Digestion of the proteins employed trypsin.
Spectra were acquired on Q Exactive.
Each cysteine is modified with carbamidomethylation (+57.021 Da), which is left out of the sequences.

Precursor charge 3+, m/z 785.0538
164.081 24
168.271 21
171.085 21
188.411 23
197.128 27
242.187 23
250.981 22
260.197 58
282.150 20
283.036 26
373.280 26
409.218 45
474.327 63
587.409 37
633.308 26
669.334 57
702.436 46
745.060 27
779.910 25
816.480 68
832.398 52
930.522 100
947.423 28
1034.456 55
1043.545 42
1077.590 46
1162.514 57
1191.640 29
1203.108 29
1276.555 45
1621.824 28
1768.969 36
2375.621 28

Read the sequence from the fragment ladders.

Precursor m/z 785.0538, charge 3+, neutral mass 2352.140 Da.

y ions in order from the C-terminus, measured from water plus a proton (19.018):
y2 260.197: +241.179 = a gap that could be K + L/I
y3 373.280: +113.083 = L/I
y4 474.327: +101.047 = T
y5 587.409: +113.082 = L/I
y6 702.436: +115.027 = D
y7 816.480: +114.044 = N
y8 930.522: +114.042 = N
y9 1077.590: +147.068 = F
y10 1191.640: +114.050 = N
Intact peptide (MH+) less the final y ion: 1161.51 = an unresolved gap

Reading the b ions from the N-terminus, with a proton (1.007) as the start:
b? 409.218: +408.211 = an unresolved gap
b? 669.334: +260.116 = a gap that could be L/I + M(+15.99), or P + Y
b? 832.398: +163.064 = Y
b? 947.423: +115.025 = possibly D
b? 1034.456: +87.033 = S
b? 1162.514: +128.058 = Q
b? 1276.555: +114.041 = N

Combined: [gap 408.211][gap 260.116]Y[gap 115.025]SQNFNNDLTL[gap 241.179]. These steps give only the mass of each gap. Leu and Ile weigh the same, so both are written L.

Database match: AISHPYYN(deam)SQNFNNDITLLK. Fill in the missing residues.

408.211: AISH, 408.212 by calculation
260.116: PY, 260.116 by calculation
115.025: N(deam), 115.027 by calculation
241.179: LK, 241.179 by calculation
The whole peptide comes to 2352.139 Da, against 2352.140 measured.

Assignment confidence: confident
Assigned peaks: y2-H2O at 242.187, y2 at 260.197, y3 at 373.280, b4 at 409.218, y4 at 474.327, y5 at 587.409, b6 at 669.334, y6 at 702.436, y7 at 816.480, b7 at 832.398, y8 at 930.522, b8 at 947.423, b9 at 1034.456, y9 at 1077.590, b10 at 1162.514, y10 at 1191.640, b11 at 1276.555